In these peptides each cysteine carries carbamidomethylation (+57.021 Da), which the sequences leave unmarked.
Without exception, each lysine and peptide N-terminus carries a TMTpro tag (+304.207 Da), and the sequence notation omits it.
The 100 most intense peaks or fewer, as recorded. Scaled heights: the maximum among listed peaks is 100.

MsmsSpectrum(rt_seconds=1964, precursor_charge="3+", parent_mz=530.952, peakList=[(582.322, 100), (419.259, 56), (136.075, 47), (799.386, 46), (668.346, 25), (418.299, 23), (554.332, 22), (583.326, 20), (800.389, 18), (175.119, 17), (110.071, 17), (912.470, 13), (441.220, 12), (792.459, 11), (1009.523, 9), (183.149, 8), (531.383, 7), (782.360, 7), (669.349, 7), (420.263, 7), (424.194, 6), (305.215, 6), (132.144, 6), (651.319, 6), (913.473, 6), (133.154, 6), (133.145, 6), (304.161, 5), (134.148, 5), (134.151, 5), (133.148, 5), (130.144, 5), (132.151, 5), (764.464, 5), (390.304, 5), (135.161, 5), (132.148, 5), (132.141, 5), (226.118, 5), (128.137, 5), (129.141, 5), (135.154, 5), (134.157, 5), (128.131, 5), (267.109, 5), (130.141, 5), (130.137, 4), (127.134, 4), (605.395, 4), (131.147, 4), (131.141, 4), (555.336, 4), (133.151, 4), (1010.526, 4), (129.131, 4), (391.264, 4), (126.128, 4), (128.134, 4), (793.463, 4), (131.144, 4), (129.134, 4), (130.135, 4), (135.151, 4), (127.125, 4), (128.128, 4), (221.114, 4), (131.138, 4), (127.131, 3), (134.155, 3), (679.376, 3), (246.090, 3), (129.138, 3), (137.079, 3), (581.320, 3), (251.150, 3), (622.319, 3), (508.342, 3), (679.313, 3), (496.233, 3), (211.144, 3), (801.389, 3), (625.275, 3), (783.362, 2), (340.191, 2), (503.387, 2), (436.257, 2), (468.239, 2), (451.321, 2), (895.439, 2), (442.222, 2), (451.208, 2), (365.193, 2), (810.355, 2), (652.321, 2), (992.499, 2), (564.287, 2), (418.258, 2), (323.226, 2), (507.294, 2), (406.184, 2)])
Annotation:
y1 +R	175.12
y2 +E	304.16
y3 +H	441.22
y3++	221.11
y5 +NL	668.35
y6 +M	799.39
y7 +I	912.47
y8 +P	1009.52
b1 +N	419.26
b2 +Y	582.32
b3 +P	679.38
b4 +I	792.46
y3-NH3	424.19
y5-NH3	651.32
y6-NH3	782.36
y7-NH3	895.44
y8-NH3	992.50
a1	391.26
a4	764.46
int(PI-CO)	183.15
int(PI)	211.14
int(MN)	246.09
int(LH)	251.15
int(HE)	267.11
int(NLH)	365.19
int(MNLH)	496.23
immonium H	110.07
immonium Y	136.08
tag ion	305.22
reporter ion	126.13
reporter ion	127.13
reporter ion	127.13
reporter ion	127.13
reporter ion	128.13
reporter ion	128.13
reporter ion	128.13
reporter ion	128.14
reporter ion	129.13
reporter ion	129.13
reporter ion	129.14
reporter ion	129.14
reporter ion	130.14
reporter ion	130.14
reporter ion	130.14
reporter ion	130.14
reporter ion	131.14
reporter ion	131.14
reporter ion	131.14
reporter ion	131.15
reporter ion	132.14
reporter ion	132.14
reporter ion	132.15
reporter ion	132.15
reporter ion	133.15
reporter ion	133.15
reporter ion	133.15
reporter ion	133.15
reporter ion	134.15
reporter ion	134.15
reporter ion	134.16
reporter ion	134.16
reporter ion	135.15
reporter ion	135.15
reporter ion	135.16
immonium Y 13C	137.08
b1 13C	420.26
y3 13C	442.22
b2 13C	583.33
y5-NH3 13C	652.32
y5 13C	669.35
y6-NH3 13C	783.36
b4 13C	793.46
y6 13C	800.39
y6 13C2	801.39
y7 13C	913.47
y8 13C	1010.53
Shortlist:
#1 NYPIMNLHER: near certain
Modifications: only the fixed ones; Elemental formula: C64[13C]7H112N18[15N]2O19S; Theoretical neutral mass: 1589.8309 Da; Matched intensity: 86%; Bonds covered: 8 of 9; Protein's organism: Homo sapiens

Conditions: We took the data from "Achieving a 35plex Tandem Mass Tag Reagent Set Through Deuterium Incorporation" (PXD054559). The sample was taken from Homo sapiens. The protease used was trypsin. Precursor fragmentation: HCD.